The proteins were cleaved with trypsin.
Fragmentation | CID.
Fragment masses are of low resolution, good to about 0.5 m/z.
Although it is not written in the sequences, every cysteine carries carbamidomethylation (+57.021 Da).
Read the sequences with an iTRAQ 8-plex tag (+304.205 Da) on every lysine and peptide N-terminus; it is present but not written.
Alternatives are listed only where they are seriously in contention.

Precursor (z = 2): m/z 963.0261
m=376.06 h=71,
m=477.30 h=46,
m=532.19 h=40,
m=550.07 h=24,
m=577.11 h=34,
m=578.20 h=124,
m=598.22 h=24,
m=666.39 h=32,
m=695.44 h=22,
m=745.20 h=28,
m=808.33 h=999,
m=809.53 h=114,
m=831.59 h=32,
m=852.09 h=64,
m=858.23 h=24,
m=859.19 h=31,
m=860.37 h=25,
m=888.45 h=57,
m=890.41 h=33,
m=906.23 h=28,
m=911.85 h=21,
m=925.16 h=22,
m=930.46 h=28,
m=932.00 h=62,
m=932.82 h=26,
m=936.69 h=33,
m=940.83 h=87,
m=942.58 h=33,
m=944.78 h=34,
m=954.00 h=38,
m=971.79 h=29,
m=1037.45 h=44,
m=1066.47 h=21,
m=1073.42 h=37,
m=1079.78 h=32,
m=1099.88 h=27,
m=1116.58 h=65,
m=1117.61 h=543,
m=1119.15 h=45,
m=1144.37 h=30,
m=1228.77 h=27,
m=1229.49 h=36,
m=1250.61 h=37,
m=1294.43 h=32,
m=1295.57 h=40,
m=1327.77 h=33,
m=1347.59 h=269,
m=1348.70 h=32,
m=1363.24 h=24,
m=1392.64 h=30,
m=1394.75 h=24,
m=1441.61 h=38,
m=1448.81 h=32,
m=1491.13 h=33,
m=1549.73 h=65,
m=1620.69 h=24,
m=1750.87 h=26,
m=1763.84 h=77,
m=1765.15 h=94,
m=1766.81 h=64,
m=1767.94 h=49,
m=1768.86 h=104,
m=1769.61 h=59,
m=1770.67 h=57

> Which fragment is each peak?
* 376.06 = b1
* 477.30 = b2
* 578.20 = b3
* 598.22 = y4
* 808.33 = y6
* 809.53 = y6 isotope
* 888.45 = b6
* 954.00 = parent-H2O++
* 1037.45 = y8
* 1117.61 = b8
* 1250.61 = y10
* 1327.77 = b10
* 1347.59 = y11
* 1348.70 = y11 isotope
* 1448.81 = y12
* 1549.73 = y13
* 1620.69 = b12-NH3
* 1750.87 = b13

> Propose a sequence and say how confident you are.
ATTPNVNDPIYFLR
Posterior probability: 99%
Also possible: none in contention

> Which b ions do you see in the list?
b1, b2, b3, b6, b8, b10 and b13.

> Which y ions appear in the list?
y4, y6, y8, y10, y11, y12 and y13.

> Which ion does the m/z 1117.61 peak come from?
Identity of m/z 1117.61: b8 - the first 8 residues (ATTPNVND), charge 1+.